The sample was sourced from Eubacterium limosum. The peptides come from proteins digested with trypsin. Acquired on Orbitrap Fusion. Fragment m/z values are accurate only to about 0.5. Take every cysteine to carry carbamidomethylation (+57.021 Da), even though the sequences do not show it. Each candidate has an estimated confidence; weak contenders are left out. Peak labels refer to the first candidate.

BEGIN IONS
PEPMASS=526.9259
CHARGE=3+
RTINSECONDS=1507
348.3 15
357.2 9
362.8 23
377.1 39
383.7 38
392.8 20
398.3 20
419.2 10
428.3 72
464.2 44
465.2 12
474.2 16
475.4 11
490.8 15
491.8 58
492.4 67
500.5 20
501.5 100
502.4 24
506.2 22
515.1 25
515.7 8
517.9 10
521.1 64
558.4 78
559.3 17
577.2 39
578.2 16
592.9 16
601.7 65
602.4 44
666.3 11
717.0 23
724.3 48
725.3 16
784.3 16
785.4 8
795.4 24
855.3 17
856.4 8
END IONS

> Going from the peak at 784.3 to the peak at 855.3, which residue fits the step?
A residue mass of 71.0, that of alanine (A), matches the observed gap of 71.0.

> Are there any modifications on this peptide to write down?
None.

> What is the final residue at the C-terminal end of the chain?
Lysine (K).

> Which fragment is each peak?
ion	m/z
b6++	357.2
y6++	362.8
y3+	377.1
b7-H2O++	383.7
b7++	392.8
y7++	398.3
b8-H2O++	419.2
b8++	428.3
y4+	464.2
y4+ isotope	465.2
b9++	501.5
p-H2O+++	521.1
b10++	558.4
y5+	577.2
y5+ isotope	578.2
b11-H2O++	592.9
b11++	601.7
b12++	666.3
b13++	717.0
y6+	724.3
y6+ isotope	725.3
b7+	784.3
b7+ isotope	785.4
y7+	795.4
b8+	855.3
b8+ isotope	856.4

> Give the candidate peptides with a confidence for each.
HNICTSAAFISETK
P(correct): 99%